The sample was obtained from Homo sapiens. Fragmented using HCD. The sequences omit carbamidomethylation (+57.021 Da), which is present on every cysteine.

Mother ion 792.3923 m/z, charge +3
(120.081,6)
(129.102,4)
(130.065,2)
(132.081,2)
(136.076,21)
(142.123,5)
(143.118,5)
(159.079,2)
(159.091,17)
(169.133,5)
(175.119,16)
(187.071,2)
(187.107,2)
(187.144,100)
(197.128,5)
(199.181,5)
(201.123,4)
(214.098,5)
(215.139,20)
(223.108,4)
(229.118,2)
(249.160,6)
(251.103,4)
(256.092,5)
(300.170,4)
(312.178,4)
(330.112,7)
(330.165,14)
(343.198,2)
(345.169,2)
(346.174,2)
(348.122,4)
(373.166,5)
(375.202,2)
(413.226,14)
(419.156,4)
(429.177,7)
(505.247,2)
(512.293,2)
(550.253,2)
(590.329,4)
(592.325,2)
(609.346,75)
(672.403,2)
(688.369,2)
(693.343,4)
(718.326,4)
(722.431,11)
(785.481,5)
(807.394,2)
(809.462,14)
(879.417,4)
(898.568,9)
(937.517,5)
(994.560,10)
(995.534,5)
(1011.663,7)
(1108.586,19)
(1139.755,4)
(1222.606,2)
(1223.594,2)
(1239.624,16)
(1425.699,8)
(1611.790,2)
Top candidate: TLDASYLWWMNGQSLPVTHR
Match probability: 99%
Mods: none
Elemental formula: C108H159N29O30S
Calculated mass: 2374.1528 Da
Precursor error: +0.9 ppm
Share of listed intensity explained: 72%
Neutral mass: 2374.155 Da
Matched peaks:
175.119  y1
312.178  y2
413.226  y3
512.293  y4
609.346  y5
722.431  y6
809.462  y7
937.517  y8
1108.586  y10
1239.624  y11
1425.699  y12
1611.790  y13
215.139  b2
330.165  b3
592.325  y5-NH3
1222.606  y11-NH3
197.128  b2-H2O
187.144  a2
187.071  DA internal
201.123  SL internal
223.108  SY-CO internal
229.118  LD internal
251.103  SY internal
300.170  LW internal
345.169  WW-CO internal
373.166  WW internal
136.076  Y immonium
159.091  W immonium